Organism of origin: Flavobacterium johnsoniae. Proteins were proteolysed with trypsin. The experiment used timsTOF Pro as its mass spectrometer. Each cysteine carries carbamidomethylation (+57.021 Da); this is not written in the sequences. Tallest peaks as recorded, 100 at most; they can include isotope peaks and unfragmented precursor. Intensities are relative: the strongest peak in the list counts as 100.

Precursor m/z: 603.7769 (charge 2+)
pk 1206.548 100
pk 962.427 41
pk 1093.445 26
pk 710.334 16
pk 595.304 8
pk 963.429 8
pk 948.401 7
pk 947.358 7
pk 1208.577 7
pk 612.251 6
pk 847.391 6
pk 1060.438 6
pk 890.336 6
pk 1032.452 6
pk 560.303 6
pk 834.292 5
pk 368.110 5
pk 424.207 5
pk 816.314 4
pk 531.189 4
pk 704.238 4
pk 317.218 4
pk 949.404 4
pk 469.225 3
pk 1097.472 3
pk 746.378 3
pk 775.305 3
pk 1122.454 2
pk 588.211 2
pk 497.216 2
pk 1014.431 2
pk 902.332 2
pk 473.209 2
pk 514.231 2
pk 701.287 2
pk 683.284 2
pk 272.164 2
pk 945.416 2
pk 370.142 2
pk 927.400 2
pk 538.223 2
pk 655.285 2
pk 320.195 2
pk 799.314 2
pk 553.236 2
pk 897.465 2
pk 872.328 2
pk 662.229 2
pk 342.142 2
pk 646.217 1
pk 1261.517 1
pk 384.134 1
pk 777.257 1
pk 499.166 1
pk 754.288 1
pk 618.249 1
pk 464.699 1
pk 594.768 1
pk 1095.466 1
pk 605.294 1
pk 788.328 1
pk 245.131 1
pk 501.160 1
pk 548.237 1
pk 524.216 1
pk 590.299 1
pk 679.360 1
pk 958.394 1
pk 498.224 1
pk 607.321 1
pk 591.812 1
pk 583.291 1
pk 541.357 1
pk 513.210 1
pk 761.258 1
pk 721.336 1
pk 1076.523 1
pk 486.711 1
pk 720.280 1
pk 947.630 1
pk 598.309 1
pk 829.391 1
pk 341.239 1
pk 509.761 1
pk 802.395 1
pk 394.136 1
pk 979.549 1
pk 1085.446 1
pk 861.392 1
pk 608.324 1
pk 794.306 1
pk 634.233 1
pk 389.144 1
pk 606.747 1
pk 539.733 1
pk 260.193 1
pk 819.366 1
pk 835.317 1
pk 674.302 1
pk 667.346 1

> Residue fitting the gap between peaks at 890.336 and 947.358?
The match is glycine (G): gap 57.022, residue mass 57.021.

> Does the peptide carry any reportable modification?
No, nothing to report.

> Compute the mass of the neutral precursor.
(m/z − 1.00728) × 2 = 1205.539 Da.

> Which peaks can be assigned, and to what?
* 260.193 = y2 +IK
* 317.218 = y3 +G
* 595.304 = y5 +YD
* 710.334 = y6 +D
* 847.391 = y7 +H
* 424.207 = y7(2+)
* 962.427 = y8 +D
* 1093.445 = y9 +M
* 245.131 = b2 +LM
* 497.216 = b4 +DH
* 612.251 = b5 +D
* 775.305 = b6 +Y
* 890.336 = b7 +D
* 947.358 = b8 +G
* 1060.438 = b9 +I
* 829.391 = y7-H2O
* 473.209 = y8-NH3(2+)
* 538.223 = y9-H2O(2+)
* 342.142 = b3-H2O
* 872.328 = b7-H2O
* 469.225 = a4
* 594.768 = prec-H2O(2+)
* 1206.548 = prec
* 384.134 = int MDH
* 498.224 = b4 iso1
* 963.429 = y8 iso1

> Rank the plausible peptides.
LMDHDYDGIK
Chance of being right: 0.99

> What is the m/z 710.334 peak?
You are looking at y6 at m/z 710.334, which corresponds to the last 6 residues (DYDGIK), charge 1+.

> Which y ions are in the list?
y2, y3, y5, y6, y7, y8 and y9.

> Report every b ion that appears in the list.
b2, b4, b5, b6, b7, b8 and b9.

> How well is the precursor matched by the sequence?
Theoretical m/z = 603.7766, thus error = +0.5 ppm.